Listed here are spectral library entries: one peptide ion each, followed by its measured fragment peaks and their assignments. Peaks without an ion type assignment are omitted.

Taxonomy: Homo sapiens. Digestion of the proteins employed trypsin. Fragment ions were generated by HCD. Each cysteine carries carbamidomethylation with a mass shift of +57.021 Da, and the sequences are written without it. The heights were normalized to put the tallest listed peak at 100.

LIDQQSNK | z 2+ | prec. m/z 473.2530
101.071:17 [imm Q]; 129.102:13 [y1-H2O]; 147.112:6 [y1]; 199.180:100 [a2]; 216.098:4 [int(QS)]; 227.174:12 [b2]; 244.092:14 [int(DQ)]; 261.155:10 [y2]
348.186:21 [y3]; 372.150:10 [int(DQQ)]; 458.235:4 [y4-H2O]; 459.182:5 [int(DQQS)]; 459.219:10 [y4-NH3]; 476.245:13 [y4]; 586.292:6 [y5-H2O]; 587.276:12 [y5-NH3]
604.302:16 [y5]; 701.318:4 [y6-H2O]; 702.303:8 [y6-NH3]; 719.330:99 [y6]; 832.414:23 [y7]
Probability: 0.99